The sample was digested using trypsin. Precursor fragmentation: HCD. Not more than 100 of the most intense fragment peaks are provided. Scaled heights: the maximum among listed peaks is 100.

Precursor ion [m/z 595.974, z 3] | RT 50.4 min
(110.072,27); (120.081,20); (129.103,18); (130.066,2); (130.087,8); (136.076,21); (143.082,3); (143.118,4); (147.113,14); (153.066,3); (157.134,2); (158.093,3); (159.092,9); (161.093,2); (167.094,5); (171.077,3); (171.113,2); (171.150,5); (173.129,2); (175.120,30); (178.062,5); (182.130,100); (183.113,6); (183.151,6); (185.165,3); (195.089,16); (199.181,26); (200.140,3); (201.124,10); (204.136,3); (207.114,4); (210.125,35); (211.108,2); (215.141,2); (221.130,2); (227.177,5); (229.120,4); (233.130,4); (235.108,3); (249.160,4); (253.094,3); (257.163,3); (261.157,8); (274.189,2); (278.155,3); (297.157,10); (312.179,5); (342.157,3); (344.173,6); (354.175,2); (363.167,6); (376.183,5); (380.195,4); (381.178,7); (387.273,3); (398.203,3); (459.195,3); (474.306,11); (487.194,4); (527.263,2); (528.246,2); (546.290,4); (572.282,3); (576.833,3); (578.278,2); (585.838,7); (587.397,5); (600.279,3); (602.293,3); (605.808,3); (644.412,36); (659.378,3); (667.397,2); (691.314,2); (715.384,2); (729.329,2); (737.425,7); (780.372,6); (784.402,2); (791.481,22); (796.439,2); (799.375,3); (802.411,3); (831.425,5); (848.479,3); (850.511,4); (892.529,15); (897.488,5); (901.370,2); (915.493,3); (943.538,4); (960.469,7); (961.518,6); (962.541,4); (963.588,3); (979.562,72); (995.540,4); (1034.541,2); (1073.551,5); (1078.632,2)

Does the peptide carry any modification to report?
No, none to report.

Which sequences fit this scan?
LIAYDHLEGDLGLDGGK, probability 99%

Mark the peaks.
147.113 y1+, 204.136 y2+, 261.157 y3+, 376.183 y4+, 546.290 y6+, 659.378 y7+, 831.425 y9+, 960.469 y10+, 1073.551 y11+, 605.808 y12++, 780.372 y15++, 227.177 b2+, 129.103 y1-H2O+, 130.087 y1-NH3+, 199.181 a2+, 110.072 Imm-H, 136.076 Imm-Y